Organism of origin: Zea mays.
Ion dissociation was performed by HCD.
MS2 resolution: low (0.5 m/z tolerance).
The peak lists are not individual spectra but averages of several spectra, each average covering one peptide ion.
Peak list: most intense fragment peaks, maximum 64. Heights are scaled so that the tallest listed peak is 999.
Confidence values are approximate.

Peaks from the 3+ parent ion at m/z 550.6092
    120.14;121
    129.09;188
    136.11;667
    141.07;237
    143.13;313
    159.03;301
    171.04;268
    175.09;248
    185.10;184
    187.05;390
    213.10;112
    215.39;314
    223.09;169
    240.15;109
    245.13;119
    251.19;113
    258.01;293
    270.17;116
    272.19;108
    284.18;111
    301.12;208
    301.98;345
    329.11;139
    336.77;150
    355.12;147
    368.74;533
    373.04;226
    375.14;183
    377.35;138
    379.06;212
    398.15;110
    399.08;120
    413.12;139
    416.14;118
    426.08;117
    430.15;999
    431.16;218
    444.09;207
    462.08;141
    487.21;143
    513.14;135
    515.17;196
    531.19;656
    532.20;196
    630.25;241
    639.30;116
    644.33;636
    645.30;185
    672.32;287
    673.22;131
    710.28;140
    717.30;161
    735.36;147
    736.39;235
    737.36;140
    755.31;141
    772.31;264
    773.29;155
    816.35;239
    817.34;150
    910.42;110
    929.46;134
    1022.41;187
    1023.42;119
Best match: ADDAAAISYQLTPASR
Confidence: 99%
Modified residues: none
Calculated monoisotopic mass: 1648.8057 Da
Share of listed intensity explained: 48%
Protein's organism: Zea mays
Order not fixed by the main ion series: A1-D2, S8-Y9, P13-S15
Ion assignments: 175.09 y1 | 430.15 y4 | 531.19 y5 | 644.33 y6 | 772.31 y7 | 1022.41 y9 | 639.30 y12(2+) | 187.05 b2 | 301.98 b3 | 373.04 b4 | 444.09 b5 | 515.17 b6 | 413.12 y4-NH3 | 755.31 y7-NH3 | 426.08 b5-H2O | 159.03 a2 | 416.14 a5 | 136.11 imm(Y) | 431.16 y4 13C | 532.20 y5 13C | 645.30 y6 13C | 773.29 y7 13C | 1023.42 y9 13C